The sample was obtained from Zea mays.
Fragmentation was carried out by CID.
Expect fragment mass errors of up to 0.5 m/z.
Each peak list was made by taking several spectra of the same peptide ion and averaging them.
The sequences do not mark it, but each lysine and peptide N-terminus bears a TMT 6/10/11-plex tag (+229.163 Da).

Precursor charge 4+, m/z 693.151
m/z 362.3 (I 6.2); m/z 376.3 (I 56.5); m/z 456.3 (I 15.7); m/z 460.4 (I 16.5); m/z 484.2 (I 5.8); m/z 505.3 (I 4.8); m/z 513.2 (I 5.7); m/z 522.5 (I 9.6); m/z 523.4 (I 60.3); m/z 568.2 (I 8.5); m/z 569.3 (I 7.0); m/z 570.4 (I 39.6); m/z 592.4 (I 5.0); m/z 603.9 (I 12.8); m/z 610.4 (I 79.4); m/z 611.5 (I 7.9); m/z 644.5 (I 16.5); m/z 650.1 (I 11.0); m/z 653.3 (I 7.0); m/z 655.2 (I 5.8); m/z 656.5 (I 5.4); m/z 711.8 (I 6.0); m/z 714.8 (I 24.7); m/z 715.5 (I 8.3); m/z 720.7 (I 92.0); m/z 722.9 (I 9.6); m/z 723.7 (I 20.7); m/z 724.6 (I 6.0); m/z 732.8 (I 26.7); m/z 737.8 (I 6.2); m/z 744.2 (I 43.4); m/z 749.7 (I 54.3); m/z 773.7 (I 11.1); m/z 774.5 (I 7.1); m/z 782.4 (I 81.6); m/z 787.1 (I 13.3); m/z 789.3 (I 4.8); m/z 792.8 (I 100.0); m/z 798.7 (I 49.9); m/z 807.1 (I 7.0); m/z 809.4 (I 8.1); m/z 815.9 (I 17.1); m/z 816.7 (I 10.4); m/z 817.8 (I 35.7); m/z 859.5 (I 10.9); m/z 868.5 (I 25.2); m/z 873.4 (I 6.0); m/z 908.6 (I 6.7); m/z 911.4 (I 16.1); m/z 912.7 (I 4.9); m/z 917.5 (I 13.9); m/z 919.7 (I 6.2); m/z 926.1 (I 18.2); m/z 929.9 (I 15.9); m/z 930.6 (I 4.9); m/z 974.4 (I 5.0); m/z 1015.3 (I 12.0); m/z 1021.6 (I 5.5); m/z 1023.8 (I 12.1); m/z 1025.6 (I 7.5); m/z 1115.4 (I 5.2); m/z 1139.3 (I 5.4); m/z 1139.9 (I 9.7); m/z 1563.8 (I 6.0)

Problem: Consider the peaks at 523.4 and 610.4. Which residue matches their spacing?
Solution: The match is serine (S): gap 87.0, residue mass 87.0.

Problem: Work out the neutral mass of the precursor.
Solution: With 1.00728 as the proton mass, (m/z − 1.00728) × 4 = 2768.575 Da.

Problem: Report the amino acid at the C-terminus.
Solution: Lysine [K].

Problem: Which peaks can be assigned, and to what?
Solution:
y(1)	376.3
y(2)	523.4
y(3)	610.4
y(4)++	362.3
y(6)	919.7
y(6)++	460.4
y(9)++	603.9
y(10)++	653.3
y(13)++	815.9
y(15)++	929.9
b(4)	570.4
b(6)	798.7
b(8)	1025.6
b(12)++	732.8
b(13)	1563.8
b(13)++	782.4
b(14)++	817.8
b(15)++	868.5
b(16)++	926.1
y(2)-H2O	505.3
y(3)-H2O	592.4
y(13)-H2O++	807.1
b(13)-H2O++	773.7
b(15)-H2O++	859.5
b(18)-H2O++	1015.3
b(20)-H2O++	1115.4
y(3) isotope	611.5

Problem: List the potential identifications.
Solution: AIGVDLLNNPDLVATDPVISFK [0.99]

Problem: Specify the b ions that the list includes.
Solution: b4, b6, b8, b12, b13, b14, b15 and b16.

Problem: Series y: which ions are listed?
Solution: y1, y2, y3, y4, y6, y9, y10, y13 and y15.

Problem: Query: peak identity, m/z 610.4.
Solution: The peak at m/z 610.4 belongs to y(3), i.e. the last 3 residues (SFK), charge 1+.